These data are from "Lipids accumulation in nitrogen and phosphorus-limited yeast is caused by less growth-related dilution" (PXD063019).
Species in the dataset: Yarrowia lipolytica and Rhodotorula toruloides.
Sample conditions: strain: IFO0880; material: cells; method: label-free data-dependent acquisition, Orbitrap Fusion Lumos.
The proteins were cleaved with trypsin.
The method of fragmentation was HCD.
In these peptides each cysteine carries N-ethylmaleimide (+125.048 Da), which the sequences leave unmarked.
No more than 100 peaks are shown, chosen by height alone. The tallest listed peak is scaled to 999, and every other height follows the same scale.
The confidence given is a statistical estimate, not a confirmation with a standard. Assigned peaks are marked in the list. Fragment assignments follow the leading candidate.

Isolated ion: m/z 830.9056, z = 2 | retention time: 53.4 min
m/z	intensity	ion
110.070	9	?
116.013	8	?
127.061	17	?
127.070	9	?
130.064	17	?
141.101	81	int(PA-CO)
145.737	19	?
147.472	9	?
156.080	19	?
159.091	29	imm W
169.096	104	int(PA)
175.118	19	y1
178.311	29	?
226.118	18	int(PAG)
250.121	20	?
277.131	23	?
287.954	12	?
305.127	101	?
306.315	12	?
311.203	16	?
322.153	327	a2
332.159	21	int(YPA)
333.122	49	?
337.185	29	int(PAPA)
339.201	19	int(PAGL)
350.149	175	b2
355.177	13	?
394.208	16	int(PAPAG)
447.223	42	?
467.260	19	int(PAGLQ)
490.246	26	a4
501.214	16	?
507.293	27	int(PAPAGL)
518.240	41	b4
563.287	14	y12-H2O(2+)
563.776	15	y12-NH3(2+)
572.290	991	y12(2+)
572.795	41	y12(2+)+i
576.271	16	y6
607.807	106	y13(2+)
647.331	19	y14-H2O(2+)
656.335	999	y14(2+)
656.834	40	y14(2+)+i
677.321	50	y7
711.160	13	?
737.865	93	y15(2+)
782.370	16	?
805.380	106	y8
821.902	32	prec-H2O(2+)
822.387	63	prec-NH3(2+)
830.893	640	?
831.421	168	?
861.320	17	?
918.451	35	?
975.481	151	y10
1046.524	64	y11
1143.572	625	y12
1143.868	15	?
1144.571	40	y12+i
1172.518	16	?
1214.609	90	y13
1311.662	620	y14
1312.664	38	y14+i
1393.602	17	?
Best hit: WYPAPAGLQTEGSGAR - firm, 99%
Mods: none
Formula: C74H109N21O23
Calculated monoisotopic mass: 1659.8005 Da
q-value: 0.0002
Neutral mass: 1659.797 Da
Stretches of unproven order: G7-L8, E11-A15